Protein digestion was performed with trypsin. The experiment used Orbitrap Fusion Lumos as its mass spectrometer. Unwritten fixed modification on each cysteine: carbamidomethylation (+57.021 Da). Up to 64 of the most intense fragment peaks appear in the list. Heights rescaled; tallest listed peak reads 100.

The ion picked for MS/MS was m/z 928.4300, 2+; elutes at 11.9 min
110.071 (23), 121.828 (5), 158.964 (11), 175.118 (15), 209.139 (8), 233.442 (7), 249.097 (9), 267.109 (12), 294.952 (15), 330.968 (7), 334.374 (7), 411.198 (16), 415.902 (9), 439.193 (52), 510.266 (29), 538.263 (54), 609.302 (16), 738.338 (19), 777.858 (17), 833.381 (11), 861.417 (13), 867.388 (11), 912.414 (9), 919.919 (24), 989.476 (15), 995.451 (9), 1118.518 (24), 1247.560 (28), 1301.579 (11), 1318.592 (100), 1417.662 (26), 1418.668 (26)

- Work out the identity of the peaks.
  immonium H: 110.071
y1: 175.118
EH-H2O internal: 249.097
EH internal: 267.109
a4: 411.198
b4: 439.193
a5: 510.266
b5: 538.263
b6: 609.302
b7: 738.338
y14^2: 777.858
y15-H2O^2: 833.381
y8: 861.417
b8: 867.388
precursor-NH3^2: 919.919
y9: 989.476
b9: 995.451
y10: 1118.518
y11: 1247.560
y12-NH3: 1301.579
y12: 1318.592
y13: 1417.662
y13 isotope: 1418.668

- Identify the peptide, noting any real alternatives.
  ATEHVAEEQQQSNGATR 99%

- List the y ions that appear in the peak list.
  y1, y8, y9, y10, y11, y12, y13 and y14.

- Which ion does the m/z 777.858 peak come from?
  m/z 777.858: y14^2, the last 14 residues (HVAEEQQQSNGATR), charge 2+.